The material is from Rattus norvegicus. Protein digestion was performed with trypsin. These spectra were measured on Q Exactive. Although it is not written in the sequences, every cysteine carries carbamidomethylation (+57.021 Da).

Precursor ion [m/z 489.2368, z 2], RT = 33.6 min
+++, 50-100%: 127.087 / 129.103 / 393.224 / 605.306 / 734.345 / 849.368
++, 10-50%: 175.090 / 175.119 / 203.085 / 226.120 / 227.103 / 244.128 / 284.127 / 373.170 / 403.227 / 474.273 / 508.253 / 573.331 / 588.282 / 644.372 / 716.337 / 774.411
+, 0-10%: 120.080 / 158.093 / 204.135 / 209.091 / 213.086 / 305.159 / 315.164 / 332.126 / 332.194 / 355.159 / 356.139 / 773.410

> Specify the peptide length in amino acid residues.
8 residues.

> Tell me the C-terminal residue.
It is arginine (R).

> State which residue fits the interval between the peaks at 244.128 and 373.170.
A residue mass of 129.043, that of glutamate (E), matches the observed gap of 129.042.

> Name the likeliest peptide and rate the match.
KDEPDAFR
Confidence: 99%

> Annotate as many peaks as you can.
605.306 y5+; 849.368 y7+; 393.224 y3+; 734.345 y6+; 175.119 y1+; 227.103 b2-NH3+; 226.120 b2-H2O+; 716.337 y6-H2O+; 284.127 b5-H2O++; 373.170 b3+; 244.128 b2+; 588.282 y5-NH3+; 508.253 y4+; 355.159 b3-H2O+; 305.159 y2-NH3+; 213.086 PD internal; 158.093 y1-NH3+; 120.080 Imm-F

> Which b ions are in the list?
b2 and b3.